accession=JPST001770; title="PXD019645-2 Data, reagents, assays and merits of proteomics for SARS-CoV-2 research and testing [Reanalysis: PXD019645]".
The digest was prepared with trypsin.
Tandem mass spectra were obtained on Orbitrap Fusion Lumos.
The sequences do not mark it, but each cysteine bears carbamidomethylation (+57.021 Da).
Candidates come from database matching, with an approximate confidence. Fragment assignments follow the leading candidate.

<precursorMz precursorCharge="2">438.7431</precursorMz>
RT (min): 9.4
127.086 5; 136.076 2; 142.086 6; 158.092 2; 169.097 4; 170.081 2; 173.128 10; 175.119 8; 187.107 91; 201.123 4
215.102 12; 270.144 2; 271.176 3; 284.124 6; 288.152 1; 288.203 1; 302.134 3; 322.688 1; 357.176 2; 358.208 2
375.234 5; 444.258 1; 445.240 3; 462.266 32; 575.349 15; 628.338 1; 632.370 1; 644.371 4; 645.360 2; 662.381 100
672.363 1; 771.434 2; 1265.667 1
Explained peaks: 175.119: y1 +R, 288.203: y2 +L, 375.234: y3 +S, 462.266: y4 +S, 575.349: y5 +L, 662.381: y6 +S, 215.102: b2 +DV, 302.134: b3 +S, 158.092: y1-NH3, 271.176: y2-NH3, 358.208: y3-NH3, 444.258: y4-H2O, 445.240: y4-NH3, 644.371: y6-H2O, 645.360: y6-NH3, 322.688: y6-H2O++, 284.124: b3-H2O, 187.107: a2, 173.128: internal SL-CO, 201.123: internal SL
Interpretation: DVSLSSLR [very strong]
Theoretical neutral mass: 875.4712 Da; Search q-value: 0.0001; Neutral mass: 875.472 Da